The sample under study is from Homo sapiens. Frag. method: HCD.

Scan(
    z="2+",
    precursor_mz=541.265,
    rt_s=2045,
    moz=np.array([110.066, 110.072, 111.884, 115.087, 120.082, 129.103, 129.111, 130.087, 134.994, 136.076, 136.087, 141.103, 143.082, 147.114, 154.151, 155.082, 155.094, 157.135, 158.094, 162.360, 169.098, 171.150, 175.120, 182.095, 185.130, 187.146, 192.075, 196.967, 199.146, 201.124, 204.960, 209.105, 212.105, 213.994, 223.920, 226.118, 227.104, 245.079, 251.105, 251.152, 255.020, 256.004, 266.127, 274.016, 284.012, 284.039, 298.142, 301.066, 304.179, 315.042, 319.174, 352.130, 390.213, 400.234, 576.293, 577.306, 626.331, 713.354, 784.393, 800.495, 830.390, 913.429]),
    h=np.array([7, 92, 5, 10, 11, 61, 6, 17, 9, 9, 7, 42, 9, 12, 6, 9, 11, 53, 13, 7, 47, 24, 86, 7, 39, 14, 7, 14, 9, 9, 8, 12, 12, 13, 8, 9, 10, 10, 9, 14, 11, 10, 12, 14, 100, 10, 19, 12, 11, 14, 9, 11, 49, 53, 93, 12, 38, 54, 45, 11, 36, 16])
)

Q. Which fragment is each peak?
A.
175.120: y(1)
319.174: y(3)
390.213: y(4)
576.293: y(5)
713.354: y(6)
784.393: y(7)
913.429: y(8)
169.098: b(2)
298.142: b(3)
158.094: y(1)-17
141.103: a(2)
209.105: internal AH
110.072: immonium H

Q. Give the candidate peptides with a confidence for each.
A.
- PAQ[Deamidated]AHWASGR, probability 0.99

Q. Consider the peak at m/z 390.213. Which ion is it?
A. m/z 390.213 is identified as y(4), representing the last 4 residues (ASGR), charge 1+.

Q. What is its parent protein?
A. Arf-GAP with SH3 domain, ANK repeat and PH domain-containing protein 3 (ASAP3, Q8TDY4), residues 716 to 725.

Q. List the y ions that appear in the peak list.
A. y1, y3, y4, y5, y6, y7 and y8.